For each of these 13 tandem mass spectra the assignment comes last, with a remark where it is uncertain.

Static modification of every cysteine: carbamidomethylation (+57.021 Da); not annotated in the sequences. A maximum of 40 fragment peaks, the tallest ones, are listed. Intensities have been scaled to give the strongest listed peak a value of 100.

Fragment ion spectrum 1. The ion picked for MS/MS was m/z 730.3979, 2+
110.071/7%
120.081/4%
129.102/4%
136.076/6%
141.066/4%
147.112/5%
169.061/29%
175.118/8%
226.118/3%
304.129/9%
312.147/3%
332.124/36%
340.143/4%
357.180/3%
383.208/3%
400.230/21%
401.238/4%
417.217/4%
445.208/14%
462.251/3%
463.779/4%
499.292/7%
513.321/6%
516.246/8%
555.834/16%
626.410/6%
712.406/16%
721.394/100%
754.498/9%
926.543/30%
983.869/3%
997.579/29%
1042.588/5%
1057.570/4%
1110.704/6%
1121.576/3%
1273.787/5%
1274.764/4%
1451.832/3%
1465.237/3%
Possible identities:
#1 (ac)-SGYLAGDKLLPQR, 0.99
Marked peaks: 175.12 y1+; 400.23 y3+; 513.32 y4+; 626.41 y5+; 754.50 y6+; 926.54 y8+; 463.78 y8++; 997.58 y9+; 499.29 y9++; 555.83 y10++; 383.21 y3-NH3+; 169.06 b2-H2O+; 332.12 b3-H2O+; 445.21 b4-H2O+; 516.25 b5-H2O+; 721.39 parent-H2O++; 226.12 int(PQ); 357.18 int(LAGD); 136.08 imm(Y)

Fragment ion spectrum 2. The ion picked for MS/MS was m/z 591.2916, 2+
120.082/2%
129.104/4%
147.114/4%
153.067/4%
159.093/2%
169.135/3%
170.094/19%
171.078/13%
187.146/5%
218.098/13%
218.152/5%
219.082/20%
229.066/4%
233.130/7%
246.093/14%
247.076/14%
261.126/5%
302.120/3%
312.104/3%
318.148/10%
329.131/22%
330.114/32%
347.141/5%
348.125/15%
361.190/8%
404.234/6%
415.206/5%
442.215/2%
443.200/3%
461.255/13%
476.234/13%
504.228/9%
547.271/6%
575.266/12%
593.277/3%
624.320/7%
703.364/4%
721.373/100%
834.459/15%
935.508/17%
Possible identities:
#1 N(deam)MTIPYGWAK, 0.98
Marked peaks: 147.11 y1+; 218.15 y2+; 404.23 y3+; 461.26 y4+; 624.32 y5+; 721.37 y6+; 361.19 y6++; 834.46 y7+; 935.51 y8+; 247.08 b2+; 348.13 b3+; 129.10 y1-H2O+; 229.07 b2-H2O+; 330.11 b3-H2O+; 443.20 b4-H2O+; 219.08 a2+; 233.13 int(PY-CO); 261.13 int(PY); 318.15 int(PYG); 504.23 int(PYGW); 575.27 int(PYGWA); 159.09 imm(W)

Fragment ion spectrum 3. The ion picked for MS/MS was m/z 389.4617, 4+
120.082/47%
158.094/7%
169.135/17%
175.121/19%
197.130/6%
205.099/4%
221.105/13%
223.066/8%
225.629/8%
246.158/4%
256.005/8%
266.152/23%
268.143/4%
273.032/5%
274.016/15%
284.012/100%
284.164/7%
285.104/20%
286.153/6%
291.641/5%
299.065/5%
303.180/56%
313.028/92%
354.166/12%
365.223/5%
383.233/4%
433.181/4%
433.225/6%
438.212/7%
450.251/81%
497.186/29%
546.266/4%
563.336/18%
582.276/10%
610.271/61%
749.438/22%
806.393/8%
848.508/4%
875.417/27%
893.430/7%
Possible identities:
#1 M(ox)HPDIPVSVIFGAR, 0.99
Marked peaks: 175.12 y1+; 246.16 y2+; 303.18 y3+; 450.25 y4+; 225.63 y4++; 563.34 y5+; 749.44 y7+; 848.51 y8+; 285.10 b2+; 497.19 b4+; 610.27 b5+; 354.17 b6++; 806.39 b7+; 893.43 b8+; 158.09 y1-NH3+; 286.15 y3-NH3+; 433.23 y4-NH3+; 221.11 b2-CH4SO+; 875.42 b8-H2O+; 438.21 b8-H2O++; 582.28 a5+; 169.14 int(PV-CO); 197.13 int(PV); 205.10 int(FG); 266.15 int(PVS-H2O); 284.16 int(PVS); 383.23 int(PVSV); 120.08 imm(F)

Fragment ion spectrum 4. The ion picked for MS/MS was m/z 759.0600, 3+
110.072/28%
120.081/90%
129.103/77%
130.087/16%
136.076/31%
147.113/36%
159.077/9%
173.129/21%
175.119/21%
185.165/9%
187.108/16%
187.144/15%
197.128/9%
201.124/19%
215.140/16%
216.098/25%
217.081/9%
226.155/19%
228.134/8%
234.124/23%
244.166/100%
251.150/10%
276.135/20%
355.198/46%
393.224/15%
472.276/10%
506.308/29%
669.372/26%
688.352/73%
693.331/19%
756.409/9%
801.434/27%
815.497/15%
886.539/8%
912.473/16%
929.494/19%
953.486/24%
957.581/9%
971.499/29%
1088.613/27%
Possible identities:
#1 AALHLYSNTLN(deam)FQISEVEPK, 0.95
Marked peaks: 147.11 y1+; 244.17 y2+; 187.11 y3++; 472.28 y4+; 688.35 y6+; 801.43 y7+; 929.49 y8+; 393.22 b4+; 506.31 b5+; 669.37 b6+; 756.41 b7+; 971.50 b9+; 129.10 y1-H2O+; 130.09 y1-NH3+; 226.16 y2-H2O+; 355.20 y3-H2O+; 912.47 y8-NH3+; 953.49 b9-H2O+; 173.13 int(IS-CO); 187.14 int(TL-CO); 197.13 int(TL-H2O); 201.12 int(IS); 215.14 int(TL); 216.10 int(NT); 217.08 int(SE); 251.15 int(LH); 276.14 int(FQ); 110.07 imm(H); 120.08 imm(F); 136.08 imm(Y)

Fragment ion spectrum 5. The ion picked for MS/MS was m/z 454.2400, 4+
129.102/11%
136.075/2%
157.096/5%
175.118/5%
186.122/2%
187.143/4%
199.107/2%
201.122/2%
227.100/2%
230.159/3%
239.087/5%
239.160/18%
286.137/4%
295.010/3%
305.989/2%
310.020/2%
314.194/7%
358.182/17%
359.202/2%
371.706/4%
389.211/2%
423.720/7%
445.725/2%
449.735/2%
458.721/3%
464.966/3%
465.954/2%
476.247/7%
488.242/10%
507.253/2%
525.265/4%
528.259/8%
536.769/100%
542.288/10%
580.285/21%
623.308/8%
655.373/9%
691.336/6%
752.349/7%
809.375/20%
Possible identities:
#1 GKVEQLSPEEEEKRR, 0.99
Marked peaks: 175.12 y1+; 230.16 y3++; 359.20 y5++; 423.72 y6++; 488.24 y7++; 536.77 y8++; 358.18 y8+++; 580.29 y9++; 186.12 b2+; 542.29 b5+; 655.37 b6+; 371.71 b7++; 314.19 y2-NH3+; 528.26 y8-NH3++; 199.11 b4-NH3++; 525.27 b5-NH3+; 449.74 parent-H2O++++; 201.12 int(LS); 227.10 int(PE)

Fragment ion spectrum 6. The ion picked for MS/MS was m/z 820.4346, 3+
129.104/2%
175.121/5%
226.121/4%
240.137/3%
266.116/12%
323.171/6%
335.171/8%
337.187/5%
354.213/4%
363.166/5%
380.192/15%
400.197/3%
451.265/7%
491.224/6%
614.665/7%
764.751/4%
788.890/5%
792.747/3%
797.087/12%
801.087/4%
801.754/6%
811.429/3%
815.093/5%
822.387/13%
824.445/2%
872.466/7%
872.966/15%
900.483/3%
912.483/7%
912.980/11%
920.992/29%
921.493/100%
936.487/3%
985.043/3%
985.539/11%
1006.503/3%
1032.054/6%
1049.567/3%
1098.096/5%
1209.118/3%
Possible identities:
#1 (pyro)-QGPPQKPPGPAGPTRQASQAGPVPR, 0.90
Marked peaks: 175.12 y1+; 811.43 y8+; 872.47 y18++; 920.99 y19++; 985.04 y20++; 266.12 b3+; 363.17 b4+; 491.22 b5+; 354.21 y3-NH3+; 451.27 y4-NH3+; 912.48 y19-NH3++; 335.17 a4+; 323.17 int(PPQ); 380.19 int(GPPQ); 912.98 y19-NH3++ isotope

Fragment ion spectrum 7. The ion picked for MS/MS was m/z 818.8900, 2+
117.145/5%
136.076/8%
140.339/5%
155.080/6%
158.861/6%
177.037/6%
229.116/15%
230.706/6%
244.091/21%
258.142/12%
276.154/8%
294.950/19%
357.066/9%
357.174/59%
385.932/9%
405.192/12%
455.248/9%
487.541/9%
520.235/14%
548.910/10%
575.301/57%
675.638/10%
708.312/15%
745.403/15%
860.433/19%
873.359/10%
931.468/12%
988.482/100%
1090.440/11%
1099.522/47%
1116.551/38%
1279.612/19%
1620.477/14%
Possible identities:
#1 IDQYQGADAVGLEEK as its M+1 isotope, 0.90
Marked peaks: 276.15 y2+; 405.19 y3+; 575.30 y5+; 745.40 y7+; 860.43 y8+; 931.47 y9+; 988.48 y10+; 1116.55 y11+; 1279.61 y12+; 229.12 b2+; 357.17 b3+; 520.24 b4+; 258.14 y2-H2O+; 1099.52 y11-NH3+; 873.36 b8-H2O+; 244.09 int(DQ); 136.08 imm(Y)

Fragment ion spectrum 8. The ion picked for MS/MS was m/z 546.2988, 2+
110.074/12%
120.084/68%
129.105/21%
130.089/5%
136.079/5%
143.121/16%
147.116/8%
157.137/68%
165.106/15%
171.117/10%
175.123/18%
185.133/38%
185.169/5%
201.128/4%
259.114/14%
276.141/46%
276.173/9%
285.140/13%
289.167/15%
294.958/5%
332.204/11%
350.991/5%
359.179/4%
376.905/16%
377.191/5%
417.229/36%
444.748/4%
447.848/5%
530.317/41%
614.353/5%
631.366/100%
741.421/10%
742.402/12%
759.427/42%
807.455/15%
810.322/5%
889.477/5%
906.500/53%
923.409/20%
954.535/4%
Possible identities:
#1 AIFQ(deam)TIQNR, 0.30
#2 AIFQTIQNR as its M+1 isotope, 0.15
#3 NAFNKLQEK, 0.15
#4 AIFQTIQ(deam)NR, 0.05
Marked peaks under the best match: 289.17 y2+; 120.08 imm(F)

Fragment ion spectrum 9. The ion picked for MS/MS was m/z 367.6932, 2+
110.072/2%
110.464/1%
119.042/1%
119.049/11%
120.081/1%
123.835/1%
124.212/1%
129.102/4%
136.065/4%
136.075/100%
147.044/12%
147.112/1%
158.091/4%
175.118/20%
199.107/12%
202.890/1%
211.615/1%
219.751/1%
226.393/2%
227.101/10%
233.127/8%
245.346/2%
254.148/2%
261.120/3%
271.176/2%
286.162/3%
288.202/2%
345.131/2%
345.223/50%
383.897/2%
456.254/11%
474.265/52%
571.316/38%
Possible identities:
#1 YPEGLR, 0.85
#2 YPEGIR, 0.10
Mass alone cannot separate the I and L versions.
Marked peaks under the best match: 175.12 y1+; 288.20 y2+; 345.22 y3+; 474.27 y4+; 571.32 y5+; 286.16 y5++; 261.12 b2+; 158.09 y1-NH3+; 271.18 y2-NH3+; 456.25 y4-H2O+; 233.13 a2+; 199.11 int(PE-CO); 227.10 int(PE); 136.08 imm(Y)

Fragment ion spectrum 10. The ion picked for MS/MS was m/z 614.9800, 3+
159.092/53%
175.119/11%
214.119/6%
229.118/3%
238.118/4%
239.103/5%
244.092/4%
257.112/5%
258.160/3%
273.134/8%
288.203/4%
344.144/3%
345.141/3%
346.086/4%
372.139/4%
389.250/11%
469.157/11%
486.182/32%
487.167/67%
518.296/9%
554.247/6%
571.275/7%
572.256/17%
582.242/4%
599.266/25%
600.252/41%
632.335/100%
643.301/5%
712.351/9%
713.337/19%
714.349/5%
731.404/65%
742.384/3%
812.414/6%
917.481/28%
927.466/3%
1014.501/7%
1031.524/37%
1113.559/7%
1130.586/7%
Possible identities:
#1 (carb)-VNDDIIVNWVNETLR, 0.90
Marked peaks: 175.12 y1+; 288.20 y2+; 389.25 y3+; 518.30 y4+; 632.34 y5+; 731.40 y6+; 917.48 y7+; 1031.52 y8+; 1130.59 y9+; 812.41 b7+; 1014.50 y8-NH3+; 1113.56 y9-NH3+; 214.12 int(VN); 229.12 int(DI); 244.09 int(NE); 344.14 int(DDI); 345.14 int(NET); 159.09 imm(W)

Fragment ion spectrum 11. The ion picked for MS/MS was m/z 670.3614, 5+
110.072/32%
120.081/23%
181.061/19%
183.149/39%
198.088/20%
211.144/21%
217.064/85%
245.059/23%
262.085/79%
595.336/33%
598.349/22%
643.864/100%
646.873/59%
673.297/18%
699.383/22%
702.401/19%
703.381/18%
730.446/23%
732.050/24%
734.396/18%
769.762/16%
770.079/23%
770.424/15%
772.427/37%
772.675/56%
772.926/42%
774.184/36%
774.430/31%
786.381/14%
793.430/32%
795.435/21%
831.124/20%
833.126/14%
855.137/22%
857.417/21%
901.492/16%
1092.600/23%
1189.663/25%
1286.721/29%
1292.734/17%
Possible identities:
#1 M(ox)NPLGSGLALAISHASHFLQPPPHQSIIIER, 0.90
Marked peaks: 730.45 y6+; 1189.66 y10+; 595.34 y10++; 1286.72 y11+; 643.86 y11++; 732.05 y19+++; 793.43 y21+++; 831.12 y22+++; 262.09 b2+; 673.30 b7+; 786.38 b8+; 857.42 b9+; 699.38 y12-NH3++; 198.09 b2-CH4SO+; 245.06 b2-NH3+; 183.15 int(PL-CO); 211.14 int(PL); 110.07 imm(H); 120.08 imm(F)

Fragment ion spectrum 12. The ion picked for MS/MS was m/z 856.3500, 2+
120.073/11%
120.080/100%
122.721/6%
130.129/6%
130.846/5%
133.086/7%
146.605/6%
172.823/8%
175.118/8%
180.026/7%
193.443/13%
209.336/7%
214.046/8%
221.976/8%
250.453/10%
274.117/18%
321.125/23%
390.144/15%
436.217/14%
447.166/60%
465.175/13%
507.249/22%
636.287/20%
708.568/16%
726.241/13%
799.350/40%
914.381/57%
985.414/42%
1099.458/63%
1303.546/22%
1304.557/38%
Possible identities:
#1 (carb)-MFSGFNADYEASSSR, 0.99
Marked peaks: 175.12 y1+; 436.22 y4+; 507.25 y5+; 636.29 y6+; 799.35 y7+; 914.38 y8+; 985.41 y9+; 1099.46 y10+; 1303.55 y12+; 120.08 imm(F)

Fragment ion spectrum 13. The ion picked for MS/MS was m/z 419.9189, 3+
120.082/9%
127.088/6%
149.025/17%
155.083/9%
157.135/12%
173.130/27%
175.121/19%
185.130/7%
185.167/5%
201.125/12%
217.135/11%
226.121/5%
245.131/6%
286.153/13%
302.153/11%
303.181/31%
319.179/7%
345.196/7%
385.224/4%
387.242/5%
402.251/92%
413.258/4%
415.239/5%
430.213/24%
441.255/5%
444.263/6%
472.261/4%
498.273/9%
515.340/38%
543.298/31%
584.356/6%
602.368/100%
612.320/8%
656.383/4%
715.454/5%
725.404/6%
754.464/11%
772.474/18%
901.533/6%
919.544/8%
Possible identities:
#1 IAGPFGLSLVQR, 0.99
Marked peaks: 175.12 y1+; 303.18 y2+; 402.25 y3+; 515.34 y4+; 602.37 y5+; 715.45 y6+; 772.47 y7+; 919.54 y8+; 185.13 b2+; 543.30 b6+; 656.38 b7+; 286.15 y2-NH3+; 385.22 y3-NH3+; 584.36 y5-H2O+; 754.46 y7-H2O+; 901.53 y8-H2O+; 725.40 b8-H2O+; 157.14 a2+; 127.09 int(GP-CO); 155.08 int(GP); 173.13 int(LS-CO); 201.13 int(LS); 217.14 int(PF-CO); 226.12 int(AGP); 245.13 int(PF); 302.15 int(GPF); 415.24 int(PFGL); 120.08 imm(F)

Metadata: Sample species: Homo sapiens. Digest: trypsin. Fragmentation by HCD.